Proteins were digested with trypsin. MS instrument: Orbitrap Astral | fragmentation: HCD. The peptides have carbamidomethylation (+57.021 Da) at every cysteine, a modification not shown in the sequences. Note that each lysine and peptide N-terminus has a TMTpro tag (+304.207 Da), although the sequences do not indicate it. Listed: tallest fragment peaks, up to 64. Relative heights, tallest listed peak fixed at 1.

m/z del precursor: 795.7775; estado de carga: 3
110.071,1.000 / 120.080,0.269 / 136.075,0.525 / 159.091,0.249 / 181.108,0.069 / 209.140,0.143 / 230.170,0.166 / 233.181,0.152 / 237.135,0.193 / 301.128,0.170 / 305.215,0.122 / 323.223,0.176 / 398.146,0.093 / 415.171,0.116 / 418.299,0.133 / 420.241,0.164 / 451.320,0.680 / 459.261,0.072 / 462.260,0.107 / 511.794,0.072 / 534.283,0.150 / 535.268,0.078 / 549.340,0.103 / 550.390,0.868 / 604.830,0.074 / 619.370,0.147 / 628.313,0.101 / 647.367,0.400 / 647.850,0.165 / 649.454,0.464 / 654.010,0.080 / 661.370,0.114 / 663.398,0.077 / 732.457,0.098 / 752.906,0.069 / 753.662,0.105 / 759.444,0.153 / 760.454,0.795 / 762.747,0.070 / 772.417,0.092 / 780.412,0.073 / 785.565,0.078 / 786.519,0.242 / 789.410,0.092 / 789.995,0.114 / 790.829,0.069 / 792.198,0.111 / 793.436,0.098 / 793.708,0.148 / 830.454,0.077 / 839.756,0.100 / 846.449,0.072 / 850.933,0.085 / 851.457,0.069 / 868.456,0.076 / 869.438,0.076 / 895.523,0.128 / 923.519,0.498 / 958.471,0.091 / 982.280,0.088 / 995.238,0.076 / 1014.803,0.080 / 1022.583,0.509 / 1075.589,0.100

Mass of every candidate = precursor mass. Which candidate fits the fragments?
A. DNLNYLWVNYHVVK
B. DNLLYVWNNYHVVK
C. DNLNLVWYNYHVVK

Candidate B, DNLLYVWNNYHVVK.

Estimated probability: 0.99
Peaks accounted for: H immonium at 110.071 | Y immonium at 136.075 | W immonium at 159.091 | HV-CO internal at 209.140 | HV internal at 237.135 | WN internal at 301.128 | intact tag at 305.215 | WNN internal at 415.171 | b1 at 420.241 | y1 at 451.320 | b2 at 534.283 | y2 at 550.390 | a3 at 619.370 | b3 at 647.367 | y3 at 649.454 | a4 at 732.457 | b4 at 760.454 | y4 at 786.519 | a5 at 895.523 | b5 at 923.519 | b6 at 1022.583